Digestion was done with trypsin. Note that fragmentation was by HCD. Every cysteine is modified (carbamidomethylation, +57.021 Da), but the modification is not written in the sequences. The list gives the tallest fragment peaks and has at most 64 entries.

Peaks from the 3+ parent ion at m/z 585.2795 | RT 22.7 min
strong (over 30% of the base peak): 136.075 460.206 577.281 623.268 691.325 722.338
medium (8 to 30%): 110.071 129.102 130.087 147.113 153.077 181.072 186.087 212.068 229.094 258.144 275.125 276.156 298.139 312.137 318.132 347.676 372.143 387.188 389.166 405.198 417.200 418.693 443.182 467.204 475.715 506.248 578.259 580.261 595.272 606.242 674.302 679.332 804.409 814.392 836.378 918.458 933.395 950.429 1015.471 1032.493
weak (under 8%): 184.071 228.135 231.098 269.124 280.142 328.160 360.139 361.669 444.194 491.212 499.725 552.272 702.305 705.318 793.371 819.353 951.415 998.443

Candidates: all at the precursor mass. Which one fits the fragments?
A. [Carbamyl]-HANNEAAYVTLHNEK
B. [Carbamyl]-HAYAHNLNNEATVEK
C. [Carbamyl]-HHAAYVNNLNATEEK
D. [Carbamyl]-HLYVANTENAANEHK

Answer: C

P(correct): 90%
Fragment ions: 691.33 is y6+, 623.27 is b5+, 460.21 is b4+, 136.08 is imm. Y, 722.34 is b6+, 577.28 is y5+, 804.41 is y7+, 506.25 is y4+, 836.38 is b7+, 389.17 is b3+, 918.46 is y8+, 1032.49 is y9+, 276.16 is y2+, 258.14 is y2-H2O+, 229.09 is int. NN, 475.72 is b8++, 418.69 is b7++, 1015.47 is y9-NH3+, 950.43 is b8+, 318.13 is b2+, 110.07 is imm. H, 387.19 is y3-H2O+, 674.30 is y6-NH3+, 147.11 is y1+, 933.40 is b8-NH3+, 129.10 is y1-H2O+, 405.20 is y3+, 595.27 is a5+, 467.20 is b8-NH3++, 181.07 is b1+, 312.14 is b5++, 130.09 is y1-NH3+, 153.08 is a1+, 186.09 is int. NA, 231.10 is int. TE, 360.14 is int. TEE, 328.16 is int. VNN, 361.67 is b6++, 228.14 is int. NL, 819.35 is b7-NH3+, 280.14 is y5-H2O++